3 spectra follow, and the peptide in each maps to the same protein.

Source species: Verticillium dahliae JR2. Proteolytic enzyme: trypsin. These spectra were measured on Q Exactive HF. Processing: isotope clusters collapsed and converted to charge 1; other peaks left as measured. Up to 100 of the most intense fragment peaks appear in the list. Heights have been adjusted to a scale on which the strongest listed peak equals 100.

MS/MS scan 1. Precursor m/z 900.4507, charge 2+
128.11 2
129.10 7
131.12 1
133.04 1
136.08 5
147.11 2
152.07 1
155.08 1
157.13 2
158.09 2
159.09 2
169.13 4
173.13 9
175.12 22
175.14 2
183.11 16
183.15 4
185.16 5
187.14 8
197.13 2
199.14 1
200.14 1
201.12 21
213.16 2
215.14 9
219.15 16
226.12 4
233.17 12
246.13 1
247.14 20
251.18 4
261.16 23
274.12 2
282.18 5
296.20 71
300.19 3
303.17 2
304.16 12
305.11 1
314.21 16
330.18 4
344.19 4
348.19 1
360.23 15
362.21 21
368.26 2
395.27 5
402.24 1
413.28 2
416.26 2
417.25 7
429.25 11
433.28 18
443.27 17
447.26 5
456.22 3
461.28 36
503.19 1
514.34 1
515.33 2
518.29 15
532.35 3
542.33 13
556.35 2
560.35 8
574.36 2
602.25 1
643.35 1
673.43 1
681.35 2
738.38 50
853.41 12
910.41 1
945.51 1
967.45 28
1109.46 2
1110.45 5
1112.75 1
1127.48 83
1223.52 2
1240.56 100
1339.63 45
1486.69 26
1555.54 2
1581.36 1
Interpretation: VTIFVIC[Carbamidomethyl]NDGYTIER (prob. 0.99)
Identified fragments:
y10 1240.56
y9 1127.48
b3-H2O 296.20
y6 738.38
y11 1339.63
b4 461.28
y8 967.45
y12 1486.69
internal IF 261.16
y1 175.12
b2 201.12
internal TIF 362.21
internal FV 247.14
a4 433.28
b4-H2O 443.27
b3 314.21
b2-H2O 183.11
internal FV-CO 219.15
y4 518.29
internal IFV 360.23
b5-H2O 542.33
y2 304.16
internal IF-CO 233.17
y7 853.41
a2 173.13
internal TI 215.14
b5 560.35
internal TI-CO 187.14
y3 417.25
internal VI-CO 185.16
y9-NH3 1110.45
Y immonium 136.08
internal TIF-H2O 344.19
a5 532.35
internal TI-H2O 197.13
y1-NH3 158.09
internal IC[Carbamidomethyl] 274.12
internal VI 213.16
y9-H2O 1109.46
internal IC[Carbamidomethyl]ND 503.19
C(cam) immonium 133.04
internal IC[Carbamidomethyl]-CO 246.13
b6 673.43

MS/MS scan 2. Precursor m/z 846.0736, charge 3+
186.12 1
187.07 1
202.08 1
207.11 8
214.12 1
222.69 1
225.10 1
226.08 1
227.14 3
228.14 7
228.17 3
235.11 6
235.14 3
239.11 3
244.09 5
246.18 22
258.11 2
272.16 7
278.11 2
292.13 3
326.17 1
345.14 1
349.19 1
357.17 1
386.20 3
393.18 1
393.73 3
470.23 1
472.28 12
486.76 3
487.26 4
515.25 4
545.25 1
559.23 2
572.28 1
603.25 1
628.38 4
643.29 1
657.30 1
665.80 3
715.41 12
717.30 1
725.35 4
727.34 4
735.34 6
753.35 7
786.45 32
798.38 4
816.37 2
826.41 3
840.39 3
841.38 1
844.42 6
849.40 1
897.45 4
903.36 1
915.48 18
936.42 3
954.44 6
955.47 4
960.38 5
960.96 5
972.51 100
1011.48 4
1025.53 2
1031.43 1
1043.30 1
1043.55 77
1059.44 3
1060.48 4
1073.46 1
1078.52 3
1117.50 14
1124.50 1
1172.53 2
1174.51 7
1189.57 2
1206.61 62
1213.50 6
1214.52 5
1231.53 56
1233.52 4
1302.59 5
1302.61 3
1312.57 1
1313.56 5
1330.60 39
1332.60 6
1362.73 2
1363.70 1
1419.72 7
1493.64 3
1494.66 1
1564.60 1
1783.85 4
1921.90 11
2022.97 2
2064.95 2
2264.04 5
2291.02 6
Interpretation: SAINETHSNYGGVYAGEASRPEVK (prob. 0.99)
Identified fragments:
y9 972.51
y10 1043.55
y11 1206.61
b12 1231.53
b13 1330.60
y7 786.45
y2 246.18
y8 915.48
b10 1117.50
y6 715.41
y4 472.28
internal YA-CO 207.11
b7 753.35
y14 1419.72
internal IN 228.14
b11 1174.51
b3 272.16
internal YA 235.11
b9 954.44
b7-H2O 735.34
b12-H2O 1213.50
b22 2291.02
internal NE 244.09
y18 2+ 960.96
b13-NH3 1313.56
b12-NH3 1214.52
y17 1783.85
y9-NH3 955.47
y5 628.38
y19 2+ 1011.48
b5 515.25
b8 840.39
a13 1302.61
b4 386.20
y2-H2O 228.17
internal YAG 292.13
internal TH 239.11
y9 2+ 486.76
y7 2+ 393.73
b13 2+ 665.80
b9-H2O 936.42
b14 1493.64
y22 2+ 1189.57
y10-H2O 1025.53
b20 2064.95
internal AGE 258.11
internal NY 278.11
internal NET 345.14
internal GGV 214.12
b13-H2O 1312.57
internal SRPE 470.23
internal INE 357.17
internal GE 187.07
y21-NH3 2+ 1124.50
internal SN 202.08
internal NE-H2O 226.08
internal PEV 326.17
internal HS 225.10
b13-NH3 2+ 657.30

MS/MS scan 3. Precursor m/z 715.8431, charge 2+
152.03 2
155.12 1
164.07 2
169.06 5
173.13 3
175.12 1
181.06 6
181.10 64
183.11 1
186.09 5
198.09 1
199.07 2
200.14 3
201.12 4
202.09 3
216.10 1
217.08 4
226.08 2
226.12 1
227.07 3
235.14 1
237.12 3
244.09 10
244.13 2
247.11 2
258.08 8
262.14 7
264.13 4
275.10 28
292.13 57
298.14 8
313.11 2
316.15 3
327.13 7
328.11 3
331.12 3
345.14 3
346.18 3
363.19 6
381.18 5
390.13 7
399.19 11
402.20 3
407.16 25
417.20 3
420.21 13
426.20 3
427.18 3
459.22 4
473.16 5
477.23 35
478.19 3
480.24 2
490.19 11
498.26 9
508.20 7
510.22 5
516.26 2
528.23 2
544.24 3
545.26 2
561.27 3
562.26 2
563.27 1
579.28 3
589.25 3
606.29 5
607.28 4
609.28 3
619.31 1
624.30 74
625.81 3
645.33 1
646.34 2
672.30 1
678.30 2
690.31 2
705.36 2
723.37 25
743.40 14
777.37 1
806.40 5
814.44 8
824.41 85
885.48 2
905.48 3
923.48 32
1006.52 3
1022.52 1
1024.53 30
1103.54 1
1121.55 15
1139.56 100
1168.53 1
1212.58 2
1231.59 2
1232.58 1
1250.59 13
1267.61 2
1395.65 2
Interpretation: YQDTVTVFGGTDK (prob. 0.99)
Identified fragments:
y11 1139.56
y8 824.41
y6 624.30
b2 292.13
y5 477.23
y9 923.48
y10 1024.53
b2-NH3 275.10
b3 407.16
y7 723.37
y11-H2O 1121.55
y12-NH3 1250.59
y4 420.21
b4-H2O 490.19
internal QD 244.09
internal DTV-H2O 298.14
b4 508.20
b3-NH3 390.13
y2 262.14
internal QDT-H2O 327.13
y3 363.19
y8-H2O 806.40
y6-H2O 606.29
internal DT 217.08
a2 264.13
y5-H2O 459.22
internal TV 201.12
internal DTV 316.15
internal DTVT 417.20
internal QDT 345.14
y9-H2O 905.48
y10-H2O 1006.52
internal TV-CO 173.13
y4-H2O 402.20
internal GGTD 331.12
b6-H2O 690.31
y12 1267.61
internal DT-H2O 199.07
y7-H2O 705.36
y2-H2O 244.13
internal GGT 216.10
internal TV-H2O 183.11
internal GGT-H2O 198.09

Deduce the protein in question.
Pyruvate decarboxylase (BJF96_g10023, A0A2J8D0J1).

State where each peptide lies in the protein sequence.
SAINETHSNYGGVYAGEASRPEVK (258-281), VTIFVICNDGYTIER (472-486), YQDTVTVFGGTDK (503-515).

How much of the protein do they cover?
Of the 574 residues in the protein, the peptides cover 52, or 9%.